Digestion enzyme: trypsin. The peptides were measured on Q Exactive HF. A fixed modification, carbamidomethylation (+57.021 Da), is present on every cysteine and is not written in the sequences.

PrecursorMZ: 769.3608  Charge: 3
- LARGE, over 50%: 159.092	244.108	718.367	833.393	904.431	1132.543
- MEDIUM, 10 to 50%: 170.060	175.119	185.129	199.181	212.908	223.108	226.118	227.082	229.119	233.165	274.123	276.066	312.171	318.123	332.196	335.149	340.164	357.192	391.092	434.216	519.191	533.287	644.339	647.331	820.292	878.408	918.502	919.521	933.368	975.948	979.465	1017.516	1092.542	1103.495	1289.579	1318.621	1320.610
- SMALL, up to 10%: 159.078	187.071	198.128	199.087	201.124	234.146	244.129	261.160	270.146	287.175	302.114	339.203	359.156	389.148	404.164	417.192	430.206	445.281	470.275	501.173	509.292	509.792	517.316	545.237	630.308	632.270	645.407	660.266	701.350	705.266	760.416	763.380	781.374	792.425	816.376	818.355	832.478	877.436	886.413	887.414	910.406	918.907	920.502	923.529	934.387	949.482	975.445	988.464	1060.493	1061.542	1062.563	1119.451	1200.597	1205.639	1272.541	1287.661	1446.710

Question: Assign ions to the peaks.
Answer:
mz,ion
159.078,internal AD-CO
159.092,imm(W)
175.119,y1
185.129,internal IA
187.071,internal AD
201.124,internal DI-CO
229.119,internal DI
244.108,b2
244.129,internal DK
274.123,internal IC
276.066,internal CD
302.114,internal WD
318.123,y2-NH3
335.149,y2
357.192,b3
359.156,internal DDK
389.148,internal ICD
391.092,internal CDD
430.206,internal DKW
434.216,y3
470.275,b4
519.191,internal CDDK
533.287,y4
545.237,internal DDKW
630.308,b5
647.331,y5
718.367,y6
781.374,y13^2+
816.376,y7-NH3
833.393,y7
886.413,y8-H2O
887.414,y8-H2O 13C
904.431,y8
918.907,y15^2+
975.445,y16^2+
975.948,y16^2+ 13C
988.464,b8
1017.516,y9
1060.493,y18^2+
1132.543,y10
1272.541,b10-NH3
1318.621,y11
1446.710,y12

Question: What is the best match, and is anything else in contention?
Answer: WGIICDDKWDIADANVVCR, high